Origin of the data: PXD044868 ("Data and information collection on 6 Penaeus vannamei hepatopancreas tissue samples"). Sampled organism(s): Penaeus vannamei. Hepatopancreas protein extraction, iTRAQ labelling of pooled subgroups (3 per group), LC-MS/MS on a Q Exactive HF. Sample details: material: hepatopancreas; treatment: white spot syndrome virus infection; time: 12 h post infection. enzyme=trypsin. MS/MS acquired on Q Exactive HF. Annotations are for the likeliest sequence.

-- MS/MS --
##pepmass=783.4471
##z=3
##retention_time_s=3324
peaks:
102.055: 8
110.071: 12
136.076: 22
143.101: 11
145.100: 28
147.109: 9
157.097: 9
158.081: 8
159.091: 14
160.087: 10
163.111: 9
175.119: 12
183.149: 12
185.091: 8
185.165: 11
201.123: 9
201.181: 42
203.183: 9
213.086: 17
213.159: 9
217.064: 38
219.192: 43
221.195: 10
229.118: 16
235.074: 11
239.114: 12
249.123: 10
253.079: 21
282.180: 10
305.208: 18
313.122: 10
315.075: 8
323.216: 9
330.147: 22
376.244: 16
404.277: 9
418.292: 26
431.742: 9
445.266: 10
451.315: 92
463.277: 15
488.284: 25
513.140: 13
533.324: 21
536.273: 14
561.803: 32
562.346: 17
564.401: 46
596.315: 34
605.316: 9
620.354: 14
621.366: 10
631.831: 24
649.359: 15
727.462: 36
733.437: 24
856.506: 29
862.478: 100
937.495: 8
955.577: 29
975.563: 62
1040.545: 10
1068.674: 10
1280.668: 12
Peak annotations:
451.315,y1 +K(itraq8)
564.401,y2 +I
727.462,y3 +Y
856.506,y4 +E
955.577,y5 +V
418.292,b1 +(itraq8)-I
533.324,b2 +D
620.354,b3 +S
733.437,b4 +L
862.478,b5 +E
975.563,b6 +I
1280.668,b9 +M(ox)SA
185.165,internal-IV-CO
201.123,internal-SL
213.159,internal-IV
217.064,internal-M(ox)S-H2O
229.118,internal-VE
235.074,internal-M(ox)S
102.055,E immonium
136.076,Y immonium
Candidate peptides:
1. (itraq8)-IDSLEIM(ox)SAIVEYIK(itraq8): 0.99
Molecular formula: C92[13C]14H178N22[15N]2O32S
Precursor error: +1.0 ppm
Intensity explained: 48%
Species: Penaeus vannamei